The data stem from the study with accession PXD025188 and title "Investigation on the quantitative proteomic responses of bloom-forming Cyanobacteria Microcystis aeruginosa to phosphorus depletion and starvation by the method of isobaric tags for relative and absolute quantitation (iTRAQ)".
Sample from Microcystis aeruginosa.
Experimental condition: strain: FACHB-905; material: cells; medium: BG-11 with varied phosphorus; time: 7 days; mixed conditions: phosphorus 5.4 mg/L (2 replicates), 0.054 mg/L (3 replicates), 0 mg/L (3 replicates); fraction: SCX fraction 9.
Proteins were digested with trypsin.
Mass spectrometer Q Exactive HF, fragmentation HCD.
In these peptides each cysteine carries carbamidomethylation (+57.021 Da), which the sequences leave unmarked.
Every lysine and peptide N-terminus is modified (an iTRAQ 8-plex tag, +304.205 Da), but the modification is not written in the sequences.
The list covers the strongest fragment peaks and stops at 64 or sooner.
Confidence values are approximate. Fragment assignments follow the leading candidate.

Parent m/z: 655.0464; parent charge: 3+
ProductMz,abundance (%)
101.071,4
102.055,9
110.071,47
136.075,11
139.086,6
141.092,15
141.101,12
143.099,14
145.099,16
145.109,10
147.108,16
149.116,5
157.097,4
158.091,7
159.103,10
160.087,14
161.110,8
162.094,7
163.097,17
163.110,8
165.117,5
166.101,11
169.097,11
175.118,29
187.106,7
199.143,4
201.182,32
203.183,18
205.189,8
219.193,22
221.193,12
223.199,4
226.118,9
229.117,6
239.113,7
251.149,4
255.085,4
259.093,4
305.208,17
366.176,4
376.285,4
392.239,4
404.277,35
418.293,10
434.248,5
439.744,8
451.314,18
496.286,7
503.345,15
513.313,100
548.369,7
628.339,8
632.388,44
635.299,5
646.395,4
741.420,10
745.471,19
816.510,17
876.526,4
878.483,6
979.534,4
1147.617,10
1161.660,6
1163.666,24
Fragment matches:
175.118  y1
1147.617  y9
404.277  b1
745.471  b4
816.510  b5
158.091  y1-17
376.285  a1
102.055  immonium E
305.208  intact tag
Putative IDs:
1. VLIDADLIEEFLLR | 0.85
2. another sequence or form | 0.15
Chemical formula: C84[13C]7H151N20[15N]O26
Share of listed intensity explained: 18%
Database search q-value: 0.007
From protein: Uncharacterized protein (MAE_35010, B0JMN8)
Protein positions: 109-122
Observed mass: 1962.117 Da
Stretches of unproven order: L2-D4, D6-L13